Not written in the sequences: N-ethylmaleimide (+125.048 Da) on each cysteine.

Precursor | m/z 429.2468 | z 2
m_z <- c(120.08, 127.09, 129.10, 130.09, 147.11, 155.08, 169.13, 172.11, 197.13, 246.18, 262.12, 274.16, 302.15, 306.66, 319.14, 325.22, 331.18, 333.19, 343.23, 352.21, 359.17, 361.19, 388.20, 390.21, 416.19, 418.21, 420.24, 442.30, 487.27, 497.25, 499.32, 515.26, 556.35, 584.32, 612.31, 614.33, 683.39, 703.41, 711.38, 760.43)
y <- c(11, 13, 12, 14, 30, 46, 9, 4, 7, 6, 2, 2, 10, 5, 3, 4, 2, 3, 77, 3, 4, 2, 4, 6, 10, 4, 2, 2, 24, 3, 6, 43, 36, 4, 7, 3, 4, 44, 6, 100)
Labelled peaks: 147.11 is y1 | 246.18 is y2 | 343.23 is y3 | 442.30 is y4 | 499.32 is y5 | 556.35 is y6 | 703.41 is y7 | 352.21 is y7++ | 760.43 is y8 | 155.08 is b2 | 302.15 is b3 | 359.17 is b4 | 416.19 is b5 | 515.26 is b6 | 612.31 is b7 | 711.38 is b8 | 129.10 is y1-H2O | 130.09 is y1-NH3 | 325.22 is y3-H2O | 497.25 is b6-H2O | 127.09 is a2 | 274.16 is a3 | 331.18 is a4 | 388.20 is a5 | 487.27 is a6 | 584.32 is a7 | 683.39 is a8 | 420.24 is p-H2O++ | 169.13 is internal VP-CO | 197.13 is internal VP | 262.12 is internal GFG | 319.14 is internal GFGG | 361.19 is internal FGGV | 120.08 is Imm-F
Suggested sequence: PGFGGVPVK [secure, 99%]
Elemental formula: C41H64N10O10 | Theoretical neutral mass: 856.4807 Da | Mass error: -1.9 ppm | Matched intensity: 96% | Bond coverage: 8 of 8 | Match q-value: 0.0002 | Order not fixed by the main ion series: none

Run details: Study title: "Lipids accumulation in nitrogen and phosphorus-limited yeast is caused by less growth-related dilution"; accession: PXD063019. The study covers Yarrowia lipolytica and Rhodotorula toruloides. The sample: strain: IFO0880; material: cells; method: label-free data-dependent acquisition, Orbitrap Fusion Lumos. Proteins were subjected to digestion with trypsin. Fragmentation used: HCD.